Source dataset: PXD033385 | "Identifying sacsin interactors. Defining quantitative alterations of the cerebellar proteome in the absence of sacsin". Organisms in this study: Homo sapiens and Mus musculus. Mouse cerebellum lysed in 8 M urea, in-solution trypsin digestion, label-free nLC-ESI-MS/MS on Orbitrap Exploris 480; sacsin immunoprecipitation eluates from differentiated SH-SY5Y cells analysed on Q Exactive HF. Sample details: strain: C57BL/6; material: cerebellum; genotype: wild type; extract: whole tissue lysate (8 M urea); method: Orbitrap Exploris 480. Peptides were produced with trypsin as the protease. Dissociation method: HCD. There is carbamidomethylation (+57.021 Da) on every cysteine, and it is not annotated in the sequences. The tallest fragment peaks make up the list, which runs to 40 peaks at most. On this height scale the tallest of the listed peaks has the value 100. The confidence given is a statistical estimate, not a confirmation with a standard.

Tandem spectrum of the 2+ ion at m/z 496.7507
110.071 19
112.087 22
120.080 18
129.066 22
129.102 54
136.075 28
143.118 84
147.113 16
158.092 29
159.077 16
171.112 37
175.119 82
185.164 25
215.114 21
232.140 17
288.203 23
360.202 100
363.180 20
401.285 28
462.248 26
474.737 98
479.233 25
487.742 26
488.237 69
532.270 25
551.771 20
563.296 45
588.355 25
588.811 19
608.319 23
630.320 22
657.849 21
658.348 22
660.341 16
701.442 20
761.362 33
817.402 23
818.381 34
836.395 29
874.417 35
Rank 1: TGDRTVMGR (confident)
Mods: none | Elemental formula: C38H69N15O14S | Calculated monoisotopic mass: 991.4869 Da | Precursor mass error: -0.1 ppm | Bond coverage: 7 of 8 | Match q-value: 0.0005 | Neutral mass: 991.487 Da | Termini: one end was not made by the enzyme | Order taken from the database: T1-G2
Fragment annotation:
112.087,imm. R-NH3
158.092,y1-NH3
159.077,b2
175.119,y1
215.114,y2-NH3
232.140,y2
360.202,y6 2+
363.180,y3
462.248,y4
487.742,p-H2O 2+
488.237,p-NH3 2+
563.296,y5
630.320,b6
761.362,b7
817.402,y7-NH3
818.381,b8
874.417,y8-NH3